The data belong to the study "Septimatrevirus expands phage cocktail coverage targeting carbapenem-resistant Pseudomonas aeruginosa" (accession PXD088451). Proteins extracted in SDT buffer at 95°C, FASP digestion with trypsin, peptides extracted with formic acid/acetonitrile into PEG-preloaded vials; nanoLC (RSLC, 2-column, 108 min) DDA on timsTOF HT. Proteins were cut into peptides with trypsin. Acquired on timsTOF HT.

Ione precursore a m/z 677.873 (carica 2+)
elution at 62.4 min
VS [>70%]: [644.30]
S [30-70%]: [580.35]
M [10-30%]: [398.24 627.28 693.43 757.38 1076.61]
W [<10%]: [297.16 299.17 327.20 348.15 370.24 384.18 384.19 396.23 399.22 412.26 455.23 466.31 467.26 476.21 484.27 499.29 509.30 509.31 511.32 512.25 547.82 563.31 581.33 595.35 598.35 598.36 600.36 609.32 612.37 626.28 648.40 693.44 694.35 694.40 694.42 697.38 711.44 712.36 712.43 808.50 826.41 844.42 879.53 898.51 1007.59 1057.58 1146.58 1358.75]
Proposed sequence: IVNAISLPAQSAGN (prob. 99%)
Modified residues: none; Matched intensity: 77%; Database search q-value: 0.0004; Protein match: Virion protein (A0A6M4B7P5); Residues: 186-199; Measured neutral mass: 1353.731 Da; Cleavage: one end was not made by the enzyme
Assigned peaks: 297.16 [internal-PAQ]; 327.20 [b3]; 348.15 [y4]; 370.24 [a4]; 384.19 [internal-PAQS]; 398.24 [b4]; 476.21 [y5]; 511.32 [b5]; 512.25 [internal-PAQSAG]; 580.35 [b6-H2O]; 581.33 [b6-NH3]; 598.36 [b6]; 626.28 [y7-H2O]; 627.28 [y7-NH3]; 644.30 [y7]; 693.43 [b7-H2O]; 694.42 [b7-NH3]; 711.44 [b7]; 757.38 [y8]; 808.50 [b8]; 826.41 [y9-H2O]; 844.42 [y9]; 879.53 [b9]; 1007.59 [b10]; 1076.61 [b11-H2O]